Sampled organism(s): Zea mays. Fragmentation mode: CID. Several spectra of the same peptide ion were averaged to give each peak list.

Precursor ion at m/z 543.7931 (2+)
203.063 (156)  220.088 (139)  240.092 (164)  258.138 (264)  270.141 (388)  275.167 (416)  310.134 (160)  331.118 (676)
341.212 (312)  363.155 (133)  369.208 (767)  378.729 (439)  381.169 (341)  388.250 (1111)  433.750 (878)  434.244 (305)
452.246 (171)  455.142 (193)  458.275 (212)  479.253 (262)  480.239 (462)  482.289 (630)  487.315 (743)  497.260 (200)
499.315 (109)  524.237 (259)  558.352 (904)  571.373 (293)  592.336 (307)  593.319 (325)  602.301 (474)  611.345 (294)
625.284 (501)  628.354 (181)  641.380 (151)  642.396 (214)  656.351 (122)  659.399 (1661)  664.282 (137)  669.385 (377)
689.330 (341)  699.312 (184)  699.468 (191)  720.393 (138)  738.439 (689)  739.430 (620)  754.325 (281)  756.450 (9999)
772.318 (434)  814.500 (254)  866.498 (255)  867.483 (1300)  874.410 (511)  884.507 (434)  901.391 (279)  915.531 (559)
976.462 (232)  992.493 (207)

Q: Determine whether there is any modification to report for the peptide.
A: The answer is no.

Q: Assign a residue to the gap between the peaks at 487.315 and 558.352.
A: That is a gap of 71.037, so it matches alanine (A) (residue mass 71.037).

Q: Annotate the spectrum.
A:
- 275.167: y2 +QK
- 388.250: y3 +L
- 487.315: y4 +V
- 558.352: y5 +A
- 659.399: y6 +T
- 756.450: y7 +P
- 378.729: y7^2
- 884.507: y8 +Q
- 203.063: b2 +SD
- 331.118: b3 +Q
- 699.312: b7
- 258.138: y2-NH3
- 738.439: y7-H2O
- 739.430: y7-NH3
- 866.498: y8-H2O
- 867.483: y8-NH3
- 433.750: y8-H2O^2
- 434.244: y8-NH3^2
- 270.141: int. PTA
- 341.212: int. VLQ
- 369.208: int. PTAV
- 482.289: int. PTAVL

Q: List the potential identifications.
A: SDQPTAVLQK (confidence 0.99)

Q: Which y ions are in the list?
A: y2, y3, y4, y5, y6, y7 and y8.

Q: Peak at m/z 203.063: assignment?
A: m/z 203.063 is labelled b2, which refers to the first 2 residues (SD), charge 1+.

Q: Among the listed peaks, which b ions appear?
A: b2, b3 and b7.

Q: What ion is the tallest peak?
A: The ion observed at m/z 756.450 is y7. It represents the last 7 residues (PTAVLQK), charge 1+.